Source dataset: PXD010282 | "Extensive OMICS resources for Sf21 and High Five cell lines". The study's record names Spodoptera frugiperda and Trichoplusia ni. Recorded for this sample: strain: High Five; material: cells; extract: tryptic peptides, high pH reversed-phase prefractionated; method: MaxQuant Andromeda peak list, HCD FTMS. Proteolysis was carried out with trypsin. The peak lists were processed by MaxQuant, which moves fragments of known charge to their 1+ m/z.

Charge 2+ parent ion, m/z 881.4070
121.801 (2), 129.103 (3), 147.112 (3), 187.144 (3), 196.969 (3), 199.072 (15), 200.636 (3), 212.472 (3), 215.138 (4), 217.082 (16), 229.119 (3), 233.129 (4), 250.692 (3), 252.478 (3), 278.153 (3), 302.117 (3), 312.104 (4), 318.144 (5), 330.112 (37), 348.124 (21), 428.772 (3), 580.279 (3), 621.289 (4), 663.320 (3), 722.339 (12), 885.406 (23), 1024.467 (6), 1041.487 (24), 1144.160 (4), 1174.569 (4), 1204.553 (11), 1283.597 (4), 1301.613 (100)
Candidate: ESMLPYGVYTIDDMK [90%]; else ESMLPYGVYTMDDLK [5%]
Modified residues: none
Share of listed intensity explained: 88%
Protein's organism: Trichoplusia ni
Neutral mass: 1760.799 Da
Residues the ladder does not order: E1-S2, G7-V8, I11-D13
What each peak is, taking the likeliest candidate: 129.103 = y1-H2O, 147.112 = y1, 187.144 = internal-TI-CO, 199.072 = b2-H2O, 215.138 = internal-TI, 217.082 = b2, 229.119 = internal-ID, 278.153 = y2, 318.144 = internal-PYG, 330.112 = b3-H2O, 348.124 = b3, 580.279 = internal-PYGVY, 621.289 = y5, 722.339 = y6, 885.406 = y7, 1024.467 = y9-NH3, 1041.487 = y9, 1204.553 = y10, 1283.597 = y11-H2O, 1301.613 = y11